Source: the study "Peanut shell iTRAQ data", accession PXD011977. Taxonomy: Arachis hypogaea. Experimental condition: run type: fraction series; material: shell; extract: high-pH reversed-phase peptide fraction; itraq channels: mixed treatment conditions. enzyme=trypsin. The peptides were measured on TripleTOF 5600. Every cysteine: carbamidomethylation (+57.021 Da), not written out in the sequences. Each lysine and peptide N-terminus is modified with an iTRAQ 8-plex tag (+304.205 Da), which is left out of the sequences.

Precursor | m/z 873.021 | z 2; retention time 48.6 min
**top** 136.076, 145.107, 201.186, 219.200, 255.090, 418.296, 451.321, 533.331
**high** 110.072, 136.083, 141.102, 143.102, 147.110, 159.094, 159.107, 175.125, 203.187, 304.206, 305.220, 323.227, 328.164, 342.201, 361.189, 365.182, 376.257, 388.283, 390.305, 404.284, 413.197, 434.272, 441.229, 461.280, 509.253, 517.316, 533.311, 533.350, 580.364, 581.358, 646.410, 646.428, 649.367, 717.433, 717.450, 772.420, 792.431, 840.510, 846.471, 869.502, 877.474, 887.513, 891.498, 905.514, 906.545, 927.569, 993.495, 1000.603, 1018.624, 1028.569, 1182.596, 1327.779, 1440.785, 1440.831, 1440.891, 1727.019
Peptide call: LDLATSLFEK (0.99)
Chemical formula: C66[13C]14H133N17[15N]2O23
Matched intensity: 24%
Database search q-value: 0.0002
Order not fixed by the main ion series: none
Annotated peaks:
390.305 → a1
418.296 → b1
451.321 → y1
533.331 → b2
580.364 → y2
646.410 → b3
717.450 → b4
840.510 → y4
887.513 → b6-H2O
905.514 → b6
927.569 → y5
1000.603 → b7-H2O
1018.624 → b7